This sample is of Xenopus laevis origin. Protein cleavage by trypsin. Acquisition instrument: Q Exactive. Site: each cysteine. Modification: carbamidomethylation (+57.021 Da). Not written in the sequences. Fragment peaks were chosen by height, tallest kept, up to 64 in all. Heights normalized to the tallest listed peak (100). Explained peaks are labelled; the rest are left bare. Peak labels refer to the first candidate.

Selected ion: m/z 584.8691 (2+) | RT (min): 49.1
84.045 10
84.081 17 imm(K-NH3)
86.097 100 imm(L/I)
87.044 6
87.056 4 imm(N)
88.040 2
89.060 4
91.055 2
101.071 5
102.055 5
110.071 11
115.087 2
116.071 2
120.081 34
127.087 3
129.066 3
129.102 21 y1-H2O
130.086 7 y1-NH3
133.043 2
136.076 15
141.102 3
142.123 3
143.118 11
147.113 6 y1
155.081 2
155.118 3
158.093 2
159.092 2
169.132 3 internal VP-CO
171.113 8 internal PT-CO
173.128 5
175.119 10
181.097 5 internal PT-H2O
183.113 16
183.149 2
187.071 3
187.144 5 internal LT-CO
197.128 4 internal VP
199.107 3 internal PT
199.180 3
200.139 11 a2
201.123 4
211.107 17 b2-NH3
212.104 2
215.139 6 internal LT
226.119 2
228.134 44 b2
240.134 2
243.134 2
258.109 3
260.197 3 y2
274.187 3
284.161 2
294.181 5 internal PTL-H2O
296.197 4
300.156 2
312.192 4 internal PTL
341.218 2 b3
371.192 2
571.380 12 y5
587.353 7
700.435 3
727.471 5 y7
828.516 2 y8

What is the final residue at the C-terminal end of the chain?
Lysine, i.e. K.

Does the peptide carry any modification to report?
None.

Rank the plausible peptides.
LNLTGVPTLLK
Confidence: confident

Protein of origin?
Thioredoxin domain-containing protein 17 (txndc17.S, Q3KPS0), residues 89 to 99.

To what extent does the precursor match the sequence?
Against the calculated m/z of 584.8686, the error is +0.8 ppm.

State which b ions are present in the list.
b2 and b3.

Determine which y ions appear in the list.
y1, y2, y5, y7 and y8.